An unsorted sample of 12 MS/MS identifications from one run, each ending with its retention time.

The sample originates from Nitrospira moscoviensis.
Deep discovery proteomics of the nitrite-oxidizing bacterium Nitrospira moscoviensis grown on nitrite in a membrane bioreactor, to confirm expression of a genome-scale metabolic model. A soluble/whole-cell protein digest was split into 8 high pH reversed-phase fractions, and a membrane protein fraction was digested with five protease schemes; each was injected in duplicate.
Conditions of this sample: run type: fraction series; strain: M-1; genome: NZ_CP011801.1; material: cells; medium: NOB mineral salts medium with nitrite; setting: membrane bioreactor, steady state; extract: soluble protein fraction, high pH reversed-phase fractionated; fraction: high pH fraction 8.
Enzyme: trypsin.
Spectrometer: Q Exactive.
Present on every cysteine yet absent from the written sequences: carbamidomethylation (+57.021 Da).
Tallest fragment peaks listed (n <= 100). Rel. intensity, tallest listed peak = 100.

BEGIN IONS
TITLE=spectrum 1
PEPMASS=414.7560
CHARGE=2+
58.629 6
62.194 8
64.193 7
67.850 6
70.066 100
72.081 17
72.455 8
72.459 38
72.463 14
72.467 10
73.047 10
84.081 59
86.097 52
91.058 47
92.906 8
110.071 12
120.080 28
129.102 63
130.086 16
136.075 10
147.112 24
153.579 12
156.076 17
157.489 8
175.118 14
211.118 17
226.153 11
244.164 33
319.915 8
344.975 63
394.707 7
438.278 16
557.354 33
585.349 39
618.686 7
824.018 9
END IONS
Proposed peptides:
1. ARPIFPK, 0.90
Assignments: 70.07 imm P, 84.08 imm K-NH3, 86.10 imm L/I, 120.08 imm F, 129.10 y1-H2O, 130.09 y1-NH3, 147.11 y1, 211.12 b2-NH3, 226.15 y2-H2O, 244.16 y2, 438.28 b4, 557.35 a5, 585.35 b5
Recorded at 15.3 min

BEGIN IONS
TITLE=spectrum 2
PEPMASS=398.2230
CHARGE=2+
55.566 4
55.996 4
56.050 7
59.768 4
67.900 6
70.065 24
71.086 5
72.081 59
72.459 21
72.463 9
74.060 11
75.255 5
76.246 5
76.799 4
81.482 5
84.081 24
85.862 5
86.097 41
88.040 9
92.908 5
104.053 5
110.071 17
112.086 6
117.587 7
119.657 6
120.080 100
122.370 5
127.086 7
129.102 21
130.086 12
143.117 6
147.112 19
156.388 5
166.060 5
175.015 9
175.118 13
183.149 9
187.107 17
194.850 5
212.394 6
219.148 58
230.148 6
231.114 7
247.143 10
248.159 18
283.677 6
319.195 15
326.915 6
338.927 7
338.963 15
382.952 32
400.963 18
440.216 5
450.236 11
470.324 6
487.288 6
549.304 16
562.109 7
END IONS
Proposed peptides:
1. FVVMATK, 0.99
Assignments: 72.08 imm V, 74.06 imm T, 84.08 imm K-NH3, 104.05 imm M, 120.08 imm F, 129.10 y1-H2O, 130.09 y1-NH3, 147.11 y1, 219.15 a2, 230.15 y2-H2O, 231.11 internal VM, 247.14 b2, 248.16 y2, 319.20 y3, 450.24 y4, 549.30 y5
Recorded at 26.8 min

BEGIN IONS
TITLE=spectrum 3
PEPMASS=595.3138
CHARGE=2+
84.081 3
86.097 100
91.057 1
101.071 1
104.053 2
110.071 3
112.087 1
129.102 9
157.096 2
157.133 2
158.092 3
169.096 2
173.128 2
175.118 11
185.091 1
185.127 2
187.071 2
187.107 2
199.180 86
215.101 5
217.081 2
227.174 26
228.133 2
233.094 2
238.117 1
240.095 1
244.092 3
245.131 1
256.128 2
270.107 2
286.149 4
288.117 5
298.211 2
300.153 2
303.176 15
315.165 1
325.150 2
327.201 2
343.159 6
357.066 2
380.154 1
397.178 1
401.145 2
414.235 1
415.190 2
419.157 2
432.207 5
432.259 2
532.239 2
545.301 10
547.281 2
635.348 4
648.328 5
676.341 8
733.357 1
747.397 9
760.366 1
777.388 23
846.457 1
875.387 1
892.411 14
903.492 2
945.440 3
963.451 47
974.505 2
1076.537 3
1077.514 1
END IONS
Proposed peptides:
1. LIADTMIEQR, 0.99
Assignments: 86.10 imm L/I, 101.07 imm Q, 104.05 imm M, 112.09 imm R-NH3, 157.13 internal IA-CO, 158.09 y1-NH3, 175.12 y1, 185.13 internal IA, 187.07 internal AD, 199.18 a2, 217.08 internal DT, 227.17 b2, 233.09 internal TM, 245.13 internal MI, 270.11 internal ADT-H2O, 286.15 y2-NH3, 288.12 internal ADT, 298.21 b3, 300.15 internal IAD, 303.18 y2, 415.19 y3-NH3, 419.16 internal ADTM, 545.30 y4, 676.34 y5, 760.37 y6-NH3, 777.39 y6, 875.39 y7-NH3, 892.41 y7, 945.44 y8-H2O, 963.45 y8, 1076.54 y9
Recorded at 47.8 min

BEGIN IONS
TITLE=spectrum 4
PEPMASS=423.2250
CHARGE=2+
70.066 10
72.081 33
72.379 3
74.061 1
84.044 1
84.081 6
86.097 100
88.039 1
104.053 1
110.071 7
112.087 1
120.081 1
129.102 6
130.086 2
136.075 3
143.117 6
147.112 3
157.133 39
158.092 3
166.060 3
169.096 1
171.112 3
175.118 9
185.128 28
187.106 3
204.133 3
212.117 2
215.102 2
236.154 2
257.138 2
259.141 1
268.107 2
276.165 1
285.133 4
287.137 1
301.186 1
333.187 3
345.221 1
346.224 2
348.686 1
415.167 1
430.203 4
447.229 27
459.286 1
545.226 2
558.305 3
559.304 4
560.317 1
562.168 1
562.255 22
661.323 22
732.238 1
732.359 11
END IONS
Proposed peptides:
1. LAVDNGTR, 0.99
Assignments: 72.08 imm V, 74.06 imm T, 86.10 imm L/I, 88.04 imm D, 112.09 imm R-NH3, 143.12 internal AV-CO, 157.13 a2, 158.09 y1-NH3, 171.11 internal AV, 175.12 y1, 185.13 b2, 187.11 internal VD-CO, 215.10 internal VD, 259.14 y2-NH3, 276.17 y2, 333.19 y3, 430.20 y4-NH3, 447.23 y4, 545.23 y5-NH3, 562.26 y5, 661.32 y6, 732.36 y7
Recorded at 10.9 min

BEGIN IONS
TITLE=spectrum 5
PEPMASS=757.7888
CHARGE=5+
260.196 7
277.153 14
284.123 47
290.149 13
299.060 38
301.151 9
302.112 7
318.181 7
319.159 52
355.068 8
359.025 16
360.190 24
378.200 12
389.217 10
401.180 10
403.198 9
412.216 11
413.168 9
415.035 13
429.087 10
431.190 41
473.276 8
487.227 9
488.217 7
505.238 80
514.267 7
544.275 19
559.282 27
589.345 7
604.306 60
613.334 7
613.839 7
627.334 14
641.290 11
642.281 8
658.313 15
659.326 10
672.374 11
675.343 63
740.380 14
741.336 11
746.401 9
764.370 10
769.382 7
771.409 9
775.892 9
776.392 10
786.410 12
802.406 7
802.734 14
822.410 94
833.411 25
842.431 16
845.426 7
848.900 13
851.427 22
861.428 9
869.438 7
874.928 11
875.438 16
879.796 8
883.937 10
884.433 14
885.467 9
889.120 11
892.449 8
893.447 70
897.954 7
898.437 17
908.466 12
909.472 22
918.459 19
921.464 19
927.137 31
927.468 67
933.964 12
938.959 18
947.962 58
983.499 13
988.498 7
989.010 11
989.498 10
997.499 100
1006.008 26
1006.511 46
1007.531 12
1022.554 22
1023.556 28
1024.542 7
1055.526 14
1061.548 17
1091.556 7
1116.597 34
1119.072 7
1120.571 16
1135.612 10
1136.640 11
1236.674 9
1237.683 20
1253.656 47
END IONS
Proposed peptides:
1. VVFSRPLTTDHPEADTQVKPGEFINIAFAVWDGK, 0.99
Assignments: 284.12 internal PGE, 290.15 internal AFA, 301.15 y3-H2O, 302.11 internal WD, 318.18 internal FAV, 319.16 y3, 389.22 internal AFAV, 401.18 internal VWD, 403.20 y7-NH3++, 412.22 internal KPGE, 413.17 internal PEAD, 431.19 internal PGEF, 487.23 y4-H2O, 505.24 y4, 544.28 internal PGEFI, 589.35 b5, 604.31 y5, 627.33 b11++, 658.31 y6-NH3, 675.34 y6, 740.38 b13++, 775.89 b14++, 776.39 b14++ 13C, 802.41 b22+++, 802.73 b22+++ 13C, 822.41 y7, 833.41 b15++, 851.43 b23+++, 874.93 b16-H2O++, 875.44 y8-H2O, 883.94 b16++, 884.43 b16++ 13C, 889.12 b24+++, 893.45 y8, 927.14 b25+++, 927.47 b25+++ 13C, 938.96 b17-H2O++, 947.96 b17++, 989.50 y9-NH3, 997.50 b18++, 1061.55 b19++, 1116.60 b10, 1120.57 y10, 1253.66 b11
Recorded at 100.1 min

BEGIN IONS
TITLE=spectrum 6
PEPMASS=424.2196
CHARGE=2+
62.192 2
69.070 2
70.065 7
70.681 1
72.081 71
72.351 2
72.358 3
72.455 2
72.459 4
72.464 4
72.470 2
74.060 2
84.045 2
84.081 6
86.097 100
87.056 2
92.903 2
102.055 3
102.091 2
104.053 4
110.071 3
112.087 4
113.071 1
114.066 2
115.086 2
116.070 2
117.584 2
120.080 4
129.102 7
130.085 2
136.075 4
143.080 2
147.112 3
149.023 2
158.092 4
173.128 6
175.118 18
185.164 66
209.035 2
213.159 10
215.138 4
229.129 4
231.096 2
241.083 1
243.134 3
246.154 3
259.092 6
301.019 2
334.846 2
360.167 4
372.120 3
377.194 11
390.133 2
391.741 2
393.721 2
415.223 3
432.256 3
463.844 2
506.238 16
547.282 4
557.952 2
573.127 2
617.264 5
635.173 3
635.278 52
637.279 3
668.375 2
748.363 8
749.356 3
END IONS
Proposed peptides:
1. VIEEMAR, 0.99
Assignments: 72.08 imm V, 84.05 imm E-H2O, 86.10 imm L/I, 102.06 imm E, 104.05 imm M, 112.09 imm R-NH3, 158.09 y1-NH3, 175.12 y1, 185.16 a2, 213.16 b2, 215.14 internal IE-CO, 229.13 y2-NH3, 231.10 internal EE-CO, 241.08 internal EE-H2O, 243.13 internal IE, 246.15 y2, 259.09 internal EE, 360.17 y3-NH3, 372.12 internal EEM-H2O, 377.19 y3, 390.13 internal EEM, 506.24 y4, 617.26 y5-H2O, 635.28 y5, 748.36 y6
Recorded at 20.1 min

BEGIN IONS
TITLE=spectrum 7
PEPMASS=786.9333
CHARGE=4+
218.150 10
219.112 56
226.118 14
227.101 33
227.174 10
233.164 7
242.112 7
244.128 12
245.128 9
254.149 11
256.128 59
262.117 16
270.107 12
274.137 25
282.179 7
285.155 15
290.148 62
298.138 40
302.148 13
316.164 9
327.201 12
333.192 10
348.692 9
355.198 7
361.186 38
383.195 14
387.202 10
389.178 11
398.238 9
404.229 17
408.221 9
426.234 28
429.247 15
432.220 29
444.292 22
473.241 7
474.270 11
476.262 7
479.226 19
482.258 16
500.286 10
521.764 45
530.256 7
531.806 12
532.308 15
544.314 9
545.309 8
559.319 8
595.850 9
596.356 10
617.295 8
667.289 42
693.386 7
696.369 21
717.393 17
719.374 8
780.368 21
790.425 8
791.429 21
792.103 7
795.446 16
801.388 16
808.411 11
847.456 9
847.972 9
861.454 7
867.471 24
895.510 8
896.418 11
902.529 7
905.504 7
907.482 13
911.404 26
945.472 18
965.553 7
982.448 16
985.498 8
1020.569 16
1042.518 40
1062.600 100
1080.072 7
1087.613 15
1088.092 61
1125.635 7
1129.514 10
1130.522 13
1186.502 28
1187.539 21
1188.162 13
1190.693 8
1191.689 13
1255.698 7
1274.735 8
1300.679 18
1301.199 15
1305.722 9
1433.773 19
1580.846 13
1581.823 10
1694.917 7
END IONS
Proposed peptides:
1. AFAAALPEAKPGDLVLFGADKPAVVHDVLGR, 0.99
Assignments: 219.11 b2, 270.11 internal PGD, 282.18 internal ALP, 290.15 b3, 298.14 internal PEA, 327.20 internal AAAL, 333.19 a4, 348.69 y6++, 361.19 b4, 404.23 a5, 426.23 internal PEAK, 432.22 b5, 444.29 y4, 474.27 y9-H2O++, 482.26 internal PGDLV, 531.81 y10++, 532.31 y10++ 13C, 545.31 b6, 559.32 y5, 595.85 y11++, 596.36 y11++ 13C, 693.39 y20+++, 696.37 y6, 717.39 y14++, 792.10 y23+++, 795.45 y7, 847.46 y16++, 847.97 b17-NH3++, 867.47 y25+++, 965.55 y9, 1062.60 y10, 1088.09 y21++, 1190.69 y11, 1305.72 y12, 1433.77 y14, 1580.85 y15, 1694.92 b17-NH3
Looks chimeric with: TTALGFAMIGMSGMGK, charge 2, m/z 786.88; its peaks: 274.14 b3, 479.23 y5, 667.29 y7, 780.37 y8, 911.40 y9, 982.45 y10, 1129.51 y11
Recorded at 87.7 min

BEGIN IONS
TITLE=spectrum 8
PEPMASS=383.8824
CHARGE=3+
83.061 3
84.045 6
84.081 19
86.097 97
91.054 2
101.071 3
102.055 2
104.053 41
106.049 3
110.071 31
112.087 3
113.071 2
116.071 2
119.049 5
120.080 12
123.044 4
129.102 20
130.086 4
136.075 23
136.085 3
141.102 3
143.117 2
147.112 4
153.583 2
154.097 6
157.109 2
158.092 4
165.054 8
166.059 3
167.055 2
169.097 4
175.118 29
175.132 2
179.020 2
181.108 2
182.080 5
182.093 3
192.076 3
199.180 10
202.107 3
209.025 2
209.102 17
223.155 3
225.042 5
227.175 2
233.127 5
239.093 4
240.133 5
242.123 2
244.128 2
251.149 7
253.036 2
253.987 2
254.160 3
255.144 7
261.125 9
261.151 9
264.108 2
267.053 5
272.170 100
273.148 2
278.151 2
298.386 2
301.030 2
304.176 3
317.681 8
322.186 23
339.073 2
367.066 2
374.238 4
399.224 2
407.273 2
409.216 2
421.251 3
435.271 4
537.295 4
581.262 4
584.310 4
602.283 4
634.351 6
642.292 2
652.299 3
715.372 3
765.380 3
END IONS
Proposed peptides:
1. ILAHLSQDPR, 0.99
Assignments: 84.05 imm Q-NH3, 86.10 imm L/I, 101.07 imm Q, 110.07 imm H, 112.09 imm R-NH3, 157.11 y1-H2O, 158.09 y1-NH3, 175.12 y1, 181.11 internal AH-CO, 199.18 a2, 209.10 internal AH, 223.16 internal HL-CO, 227.18 b2, 251.15 internal HL, 254.16 y2-H2O, 255.14 y2-NH3, 272.17 y2, 322.19 internal LAH, 407.27 a4, 409.22 internal AHLS, 435.27 b4, 602.28 y5, 715.37 y6
Recorded at 25.4 min

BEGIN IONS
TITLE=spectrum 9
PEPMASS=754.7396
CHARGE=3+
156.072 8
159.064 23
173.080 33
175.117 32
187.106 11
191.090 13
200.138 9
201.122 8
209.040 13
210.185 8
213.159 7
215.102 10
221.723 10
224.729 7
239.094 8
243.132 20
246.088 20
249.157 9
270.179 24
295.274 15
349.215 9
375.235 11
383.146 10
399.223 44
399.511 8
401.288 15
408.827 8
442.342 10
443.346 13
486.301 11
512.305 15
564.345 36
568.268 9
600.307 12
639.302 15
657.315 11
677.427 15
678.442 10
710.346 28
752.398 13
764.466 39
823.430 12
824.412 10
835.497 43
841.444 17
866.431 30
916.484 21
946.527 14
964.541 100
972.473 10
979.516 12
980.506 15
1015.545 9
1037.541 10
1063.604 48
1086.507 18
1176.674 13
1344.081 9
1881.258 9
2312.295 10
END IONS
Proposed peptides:
1. LGEGTGAALAMNLVEASLYILR, 0.98
Assignments: 175.12 y1, 201.12 internal SL, 213.16 internal LV, 246.09 internal MN, 401.29 y3, 564.35 y4, 568.27 b7-H2O, 639.30 b8-H2O, 657.32 b8, 677.43 y5, 752.40 b9-H2O, 764.47 y6, 823.43 b10-H2O, 835.50 y7, 841.44 b10, 946.53 y8-H2O, 964.54 y8, 972.47 b11, 1037.54 y20-H2O++, 1063.60 y9, 1086.51 b12, 1176.67 y10
Recorded at 107.9 min

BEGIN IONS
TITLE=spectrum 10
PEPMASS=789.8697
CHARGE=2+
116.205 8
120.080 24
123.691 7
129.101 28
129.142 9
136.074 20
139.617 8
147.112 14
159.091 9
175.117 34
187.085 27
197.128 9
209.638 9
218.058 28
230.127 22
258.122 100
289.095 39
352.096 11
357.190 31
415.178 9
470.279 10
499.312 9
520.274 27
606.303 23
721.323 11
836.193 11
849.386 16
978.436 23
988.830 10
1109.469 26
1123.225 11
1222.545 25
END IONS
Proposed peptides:
1. AWVLMEQDSNMVR, 0.99
Assignments: 159.09 imm W, 175.12 y1, 230.13 a2, 258.12 b2, 357.19 b3, 470.28 b4, 606.30 y5, 721.32 y6, 849.39 y7, 978.44 y8, 1109.47 y9, 1222.55 y10
Recorded at 69.8 min

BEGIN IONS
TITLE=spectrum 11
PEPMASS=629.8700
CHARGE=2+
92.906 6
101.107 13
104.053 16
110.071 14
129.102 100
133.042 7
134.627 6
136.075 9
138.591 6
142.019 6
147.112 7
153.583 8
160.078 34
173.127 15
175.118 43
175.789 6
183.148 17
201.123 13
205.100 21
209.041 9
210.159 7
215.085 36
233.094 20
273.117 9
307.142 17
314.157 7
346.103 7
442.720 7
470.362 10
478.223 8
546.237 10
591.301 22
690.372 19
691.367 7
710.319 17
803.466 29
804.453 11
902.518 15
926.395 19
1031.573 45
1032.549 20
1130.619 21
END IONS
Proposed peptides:
1. KVEVLVITSDR, 0.99
Assignments: 101.11 a1, 175.12 y1, 210.16 b2-H2O, 273.12 y2-NH3, 478.22 y4, 591.30 y5, 690.37 y6, 803.47 y7, 902.52 y8, 1031.57 y9, 1130.62 y10
Recorded at 37.2 min

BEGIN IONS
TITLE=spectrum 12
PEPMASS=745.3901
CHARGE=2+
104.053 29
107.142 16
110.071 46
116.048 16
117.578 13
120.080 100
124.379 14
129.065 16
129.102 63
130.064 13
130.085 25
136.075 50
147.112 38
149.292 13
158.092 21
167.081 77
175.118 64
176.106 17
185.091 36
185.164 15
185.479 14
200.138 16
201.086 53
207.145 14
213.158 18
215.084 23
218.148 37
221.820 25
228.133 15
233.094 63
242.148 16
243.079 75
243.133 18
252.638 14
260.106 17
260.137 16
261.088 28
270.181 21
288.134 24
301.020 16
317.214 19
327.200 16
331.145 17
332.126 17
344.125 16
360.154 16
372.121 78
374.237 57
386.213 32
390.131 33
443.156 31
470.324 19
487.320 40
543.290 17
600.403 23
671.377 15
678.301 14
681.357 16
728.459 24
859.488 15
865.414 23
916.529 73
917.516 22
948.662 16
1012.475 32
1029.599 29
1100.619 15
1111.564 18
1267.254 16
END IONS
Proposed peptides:
1. EMEALGMGALLGVAK, 0.99
Assignments: 104.05 imm M, 129.10 y1-H2O, 130.09 y1-NH3, 147.11 y1, 200.14 y2-H2O, 218.15 y2, 228.13 internal GVA, 233.09 a2, 242.15 internal ALG, 243.08 b2-H2O, 260.11 internal MGA, 261.09 b2, 270.18 internal LGV, 317.21 y3, 332.13 internal MEA, 372.12 b3-H2O, 374.24 y4, 390.13 b3, 443.16 b4-H2O, 487.32 y5, 600.40 y6, 728.46 y8, 916.53 y10, 1029.60 y11
Recorded at 87.4 min